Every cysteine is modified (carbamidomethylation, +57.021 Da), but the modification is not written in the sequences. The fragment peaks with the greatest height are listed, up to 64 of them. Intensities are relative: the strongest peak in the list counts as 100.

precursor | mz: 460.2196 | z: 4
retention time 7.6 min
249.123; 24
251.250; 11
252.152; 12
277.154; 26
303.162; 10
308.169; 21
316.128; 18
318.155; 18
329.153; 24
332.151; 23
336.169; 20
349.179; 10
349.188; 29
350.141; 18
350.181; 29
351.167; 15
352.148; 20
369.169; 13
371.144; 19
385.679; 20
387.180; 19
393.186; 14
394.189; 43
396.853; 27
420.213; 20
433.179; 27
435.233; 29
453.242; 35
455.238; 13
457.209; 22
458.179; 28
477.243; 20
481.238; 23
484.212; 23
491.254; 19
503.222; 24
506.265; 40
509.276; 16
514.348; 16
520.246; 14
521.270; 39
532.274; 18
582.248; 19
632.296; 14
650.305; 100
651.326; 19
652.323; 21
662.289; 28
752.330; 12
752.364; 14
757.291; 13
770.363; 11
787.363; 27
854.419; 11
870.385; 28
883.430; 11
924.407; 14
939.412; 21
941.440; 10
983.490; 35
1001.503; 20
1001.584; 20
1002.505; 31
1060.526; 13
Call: KEEDPHTTLHETASSR
Chance of being right: 90%
Also possible: none found
Mods: none | Calculated monoisotopic mass: 1836.8602 Da | Error: -5.9 ppm | Explained intensity: 40% | Cleavages seen: 7 of 15 | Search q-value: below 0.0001 | Precursor neutral mass: 1836.849 Da | Residues the ladder does not order: K1-E3, D4-T7, T8-L9, S14-R16
Interpreted peaks: 650.305 = y6; 394.189 = y7^2; 521.270 = y5; 453.242 = int(HTTL); 983.490 = y9-H2O; 787.363 = y7; 396.853 = b10^3; 484.212 = b4-H2O; 332.151 = y3-NH3; 481.238 = int(TLHE); 420.213 = y4; 1001.503 = y9; 385.679 = y7-NH3^2; 582.248 = b5-NH3; 387.180 = b3; 350.141 = int(DPH); 351.167 = b9^3; 632.296 = y6-H2O; 369.169 = b3-H2O; 883.430 = y8-NH3; 349.179 = y3

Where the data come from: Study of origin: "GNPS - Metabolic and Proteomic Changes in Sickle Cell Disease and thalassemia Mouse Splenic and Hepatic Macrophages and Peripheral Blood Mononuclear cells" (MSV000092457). Species sampled: Mus musculus. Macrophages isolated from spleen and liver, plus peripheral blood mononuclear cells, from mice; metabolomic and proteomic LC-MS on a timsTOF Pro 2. Conditions of this sample: material: spleen macrophages; health: beta-thalassemia; genotype: Hbbth3/+ (heterozygous beta1/beta2 globin deletion). Proteolytic enzyme: trypsin. Spectra from timsTOF Pro 2.